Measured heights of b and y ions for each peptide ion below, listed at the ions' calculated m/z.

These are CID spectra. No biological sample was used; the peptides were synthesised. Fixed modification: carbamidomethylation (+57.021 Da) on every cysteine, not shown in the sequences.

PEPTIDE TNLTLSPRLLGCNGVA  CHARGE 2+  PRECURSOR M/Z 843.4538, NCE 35
[329.1819, 4] <b3+>;
[360.1878, 1] <y4+>;
[430.2296, 4] <b4+>;
[442.2534, 3] <b8++>;
[480.2582, 5] <y9++>;
[498.7955, 3] <b9++>;
[520.2184, 4] <y5+>;
[543.3137, 8] <b5+>;
[555.3375, 2] <b10++>;
[572.3006, 3] <y11++>;
[577.2399, 10] <y6+>;
[630.3457, 7] <b6+>;
[663.8635, 7] <b12++>;
[679.3665, 7] <y13++>;
[690.3239, 18] <y7+>;
[720.8850, 15] <b13++>;
[727.3985, 13] <b7+>;
[735.9085, 11] <y14++>;
[749.3958, 25] <b14++>;
[792.9299, 7] <y15++>;
[798.9299, 100] <b15++>;
[803.4080, 13] <y8+>;
[883.4996, 5] <b8+>;
[959.5091, 4] <y9+>;
[996.5837, 8] <b9+>;
[1056.5619, 29] <y10+>;
[1109.6677, 23] <b10+>;
[1143.5939, 34] <y11+>;
[1166.6892, 5] <b11+>;
[1256.6780, 7] <y12+>;
[1326.7198, 5] <b12+>;
[1357.7256, 5] <y13+>;
[1440.7628, 2] <b13+>;
[1470.8097, 2] <y14+>;
[1497.7842, 1] <b14+>;
[1584.8527, 1] <y15+>

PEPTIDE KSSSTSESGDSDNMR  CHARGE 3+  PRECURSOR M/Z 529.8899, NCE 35
[175.1190, 13] <y1+>;
[210.6048, 2] <y3++>;
[216.1343, 5] <b2+>;
[268.1183, 2] <y4++>;
[303.1663, 3] <b3+>;
[306.1594, 16] <y2+>;
[311.6343, 14] <y5++>;
[354.1639, 23] <b7++>;
[369.1478, 31] <y6++>;
[390.1983, 9] <b4+>;
[397.6585, 57] <y7++>;
[397.6800, 57] <b8++>;
[420.2024, 40] <y3+>;
[426.1907, 25] <b9++>;
[441.1745, 72] <y8++>;
[483.7042, 100] <b10++>;
[491.2460, 45] <b5+>;
[505.6958, 58] <y9++>;
[535.2293, 41] <y4+>;
[549.2119, 5] <y10++>;
[578.2780, 13] <b6+>;
[584.7336, 24] <b12++>;
[622.2614, 65] <y5+>;
[641.7551, 19] <b13++>;
[643.2517, 5] <y12++>;
[707.2753, 83] <b14++>;
[707.3206, 83] <b7+>;
[730.2837, 30] <y14++>;
[737.2883, 48] <y6+>;
[794.3098, 58] <y7+>;
[794.3527, 58] <b8+>;
[851.3741, 24] <b9+>;
[881.3418, 19] <y8+>;
[966.4011, 8] <b10+>;
[1010.3843, 1] <y9+>;
[1053.4331, 1] <b11+>

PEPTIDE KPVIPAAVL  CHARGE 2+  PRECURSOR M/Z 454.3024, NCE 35
[132.1019, 4] <y1+>;
[219.6574, 1] <b4++>;
[226.1550, 1] <b2+>;
[231.1703, 24] <y2+>;
[268.1837, 1] <b5++>;
[302.2074, 2] <y3+>;
[325.2234, 3] <b3+>;
[339.2209, 18] <b7++>;
[373.2445, 1] <y4+>;
[388.7551, 100] <b8++>;
[438.3075, 29] <b4+>;
[470.2973, 25] <y5+>;
[535.3602, 1] <b5+>;
[583.3813, 3] <y6+>;
[606.3973, 6] <b6+>;
[677.4344, 81] <b7+>;
[682.4498, 1] <y7+>;
[776.5029, 52] <b8+>;
[779.5026, 1] <y8+>

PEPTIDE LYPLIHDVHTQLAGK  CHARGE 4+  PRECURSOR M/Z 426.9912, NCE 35
[138.0893, 1] <y3++>;
[147.1128, 1] <y1+>;
[204.1343, 1] <y2+>;
[252.1451, 1] <y7+++>;
[258.6606, 1] <y5++>;
[275.1714, 1] <y3+>;
[277.1547, 8] <b2+>;
[285.1678, 1] <y8+++>;
[309.1845, 1] <y6++>;
[323.5102, 1] <y9+++>;
[363.5344, 1] <b9+++>;
[369.1965, 1] <y10+++>;
[369.2209, 1] <b6++>;
[374.2074, 1] <b3+>;
[377.7140, 1] <y7++>;
[388.2554, 1] <y4+>;
[397.2170, 1] <b10+++>;
[406.8912, 1] <y11+++>;
[427.2481, 1] <y8++>;
[439.9032, 1] <b11+++>;
[444.5858, 1] <y12+++>;
[476.9368, 1] <y13+++>;
[477.5979, 100] <b12+++>;
[484.7616, 1] <y9++>;
[487.2915, 1] <b4+>;
[501.2769, 1] <b13+++>;
[516.3140, 1] <y5+>;
[520.2841, 1] <b14+++>;
[544.7980, 1] <b9++>;
[553.2911, 1] <y10++>;
[595.3218, 1] <b10++>;
[609.8331, 2] <y11++>;
[617.3617, 1] <y6+>;
[666.3751, 1] <y12++>;
[714.9016, 1] <y13++>;
[715.8932, 1] <b12++>;
[737.4344, 1] <b6+>;
[751.4117, 1] <b13++>;
[754.4206, 1] <y7+>;
[853.4890, 1] <y8+>;
[951.5298, 1] <b8+>;
[968.5160, 1] <y9+>

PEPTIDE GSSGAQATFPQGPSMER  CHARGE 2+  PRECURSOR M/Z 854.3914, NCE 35
[304.1616, 1] <y2+>;
[360.1514, 1] <b5+>;
[435.2020, 2] <y3+>;
[451.2134, 1] <y8++>;
[488.2100, 2] <b6+>;
[522.2341, 1] <y4+>;
[559.2471, 4] <b7+>;
[575.2715, 1] <y10++>;
[619.2868, 7] <y5+>;
[660.2947, 4] <b8+>;
[674.8193, 2] <y12++>;
[676.3083, 14] <y6+>;
[710.3379, 1] <y13++>;
[738.8486, 1] <y14++>;
[782.3646, 3] <y15++>;
[804.3669, 2] <y7+>;
[807.3632, 21] <b9+>;
[825.8807, 1] <y16++>;
[901.4196, 100] <y8+>;
[904.4159, 1] <b10+>;
[1032.4745, 5] <b11+>;
[1048.4880, 28] <y9+>;
[1089.4960, 2] <b12+>;
[1149.5358, 20] <y10+>;
[1186.5487, 1] <b13+>;
[1220.5729, 14] <y11+>;
[1273.5808, 1] <b14+>;
[1348.6315, 4] <y12+>;
[1404.6212, 2] <b15+>;
[1419.6686, 1] <y13+>;
[1476.6899, 1] <y14+>;
[1533.6638, 1] <b16+>

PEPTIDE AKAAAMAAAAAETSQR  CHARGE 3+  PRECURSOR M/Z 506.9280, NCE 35
[175.1190, 10] <y1+>;
[195.6084, 1] <y3++>;
[200.1394, 6] <b2+>;
[207.1290, 1] <b5++>;
[246.1323, 2] <y4++>;
[271.1765, 4] <b3+>;
[303.1775, 28] <y2+>;
[308.1678, 2] <b7++>;
[310.6536, 5] <y5++>;
[342.2136, 17] <b4+>;
[343.6863, 17] <b8++>;
[346.1721, 14] <y6++>;
[379.2049, 45] <b9++>;
[381.6907, 14] <y7++>;
[390.2096, 65] <y3+>;
[413.2507, 14] <b5+>;
[414.7234, 100] <b10++>;
[417.2092, 15] <y8++>;
[450.2420, 41] <b11++>;
[452.7278, 5] <y9++>;
[488.2463, 11] <y10++>;
[491.2572, 68] <y4+>;
[514.7633, 29] <b12++>;
[544.2912, 13] <b6+>;
[553.7666, 2] <y11++>;
[565.2872, 40] <b13++>;
[589.2852, 2] <y12++>;
[608.8032, 18] <b14++>;
[615.3283, 15] <b7+>;
[620.2998, 90] <y5+>;
[624.8037, 1] <y13++>;
[660.3223, 5] <y14++>;
[672.8325, 24] <b15++>;
[686.3654, 20] <b8+>;
[691.3369, 63] <y6+>;
[724.3698, 1] <y15++>;
[757.4025, 33] <b9+>;
[762.3741, 22] <y7+>;
[828.4396, 30] <b10+>;
[833.4112, 5] <y8+>;
[899.4767, 10] <b11+>;
[904.4483, 1] <y9+>;
[1028.5193, 1] <b12+>;
[1129.5670, 1] <b13+>;
[1216.5990, 1] <b14+>

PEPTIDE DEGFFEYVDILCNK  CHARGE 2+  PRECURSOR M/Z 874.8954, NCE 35
[245.0768, 2] <b2+>;
[261.1557, 3] <y2+>;
[302.0983, 13] <b3+>;
[421.1864, 65] <y3+>;
[431.2286, 2] <y7++>;
[449.1667, 19] <b4+>;
[534.2704, 65] <y4+>;
[577.2816, 1] <y9++>;
[596.2351, 12] <b5+>;
[647.3545, 21] <y5+>;
[650.8157, 2] <y10++>;
[724.3500, 3] <y11++>;
[725.2777, 29] <b6+>;
[752.8607, 8] <y12++>;
[762.3815, 100] <y6+>;
[817.3820, 2] <y13++>;
[861.4499, 58] <y7+>;
[888.3410, 14] <b7+>;
[987.4094, 52] <b8+>;
[1024.5132, 87] <y8+>;
[1102.4364, 17] <b9+>;
[1153.5558, 65] <y9+>;
[1215.5204, 52] <b10+>;
[1300.6241, 83] <y10+>;
[1328.6045, 48] <b11+>;
[1447.6926, 5] <y11+>;
[1488.6351, 9] <b12+>;
[1504.7141, 6] <y12+>;
[1602.6781, 4] <b13+>

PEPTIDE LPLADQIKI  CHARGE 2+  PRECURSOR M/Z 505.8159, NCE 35
[211.1441, 8] <b2+>;
[251.1734, 1] <y4++>;
[260.1969, 6] <y2+>;
[308.6869, 1] <y5++>;
[324.2282, 3] <b3+>;
[344.2054, 1] <y6++>;
[373.2809, 1] <y3+>;
[395.2653, 2] <b4+>;
[400.7475, 4] <y7++>;
[440.2686, 4] <b8++>;
[449.2738, 100] <y8++>;
[510.2922, 2] <b5+>;
[616.3665, 8] <y5+>;
[638.3508, 6] <b6+>;
[687.4036, 17] <y6+>;
[751.4349, 21] <b7+>;
[800.4876, 21] <y7+>;
[879.5298, 6] <b8+>;
[897.5404, 8] <y8+>